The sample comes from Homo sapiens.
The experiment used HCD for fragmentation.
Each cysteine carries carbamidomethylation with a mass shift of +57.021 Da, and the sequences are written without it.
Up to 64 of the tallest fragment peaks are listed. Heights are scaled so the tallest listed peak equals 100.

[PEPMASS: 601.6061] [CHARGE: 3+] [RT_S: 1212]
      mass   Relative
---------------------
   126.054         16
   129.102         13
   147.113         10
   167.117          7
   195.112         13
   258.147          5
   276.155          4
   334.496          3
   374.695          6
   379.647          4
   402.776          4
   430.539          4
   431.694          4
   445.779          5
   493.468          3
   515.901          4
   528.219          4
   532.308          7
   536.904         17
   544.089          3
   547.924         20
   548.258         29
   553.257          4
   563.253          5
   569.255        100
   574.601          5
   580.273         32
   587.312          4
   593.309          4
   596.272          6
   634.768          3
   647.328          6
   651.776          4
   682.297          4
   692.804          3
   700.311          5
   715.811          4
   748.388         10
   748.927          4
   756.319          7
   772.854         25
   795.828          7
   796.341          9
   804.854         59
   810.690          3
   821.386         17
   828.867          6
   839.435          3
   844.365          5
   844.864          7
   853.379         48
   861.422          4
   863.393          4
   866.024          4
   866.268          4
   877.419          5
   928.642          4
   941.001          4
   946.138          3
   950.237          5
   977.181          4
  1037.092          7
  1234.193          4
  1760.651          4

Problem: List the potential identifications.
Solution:
#1 PPPKDDEM[Oxidation]ETDKQEK (prob. 99%)

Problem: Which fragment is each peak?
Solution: 147.113 (y1+); 276.155 (y2+); 532.308 (y4+); 647.328 (y5+); 748.388 (y6+); 374.695 (y6++); 877.419 (y7+); 634.768 (y10++); 756.319 (y12++); 804.854 (y13++); 536.904 (y13+++); 853.379 (y14++); 569.255 (y14+++); 195.112 (b2+); 528.219 (b9++); 700.311 (b12++); 828.867 (b14++); 129.102 (y1-H2O+); 258.147 (y2-H2O+); 772.854 (y13-CH4SO++); 796.341 (y13-NH3++); 821.386 (y14-CH4SO++); 844.365 (y14-H2O++); 844.864 (y14-NH3++); 167.117 (a2+); 580.273 (precursor-CH4SO+++); 553.257 (internal PPKDD)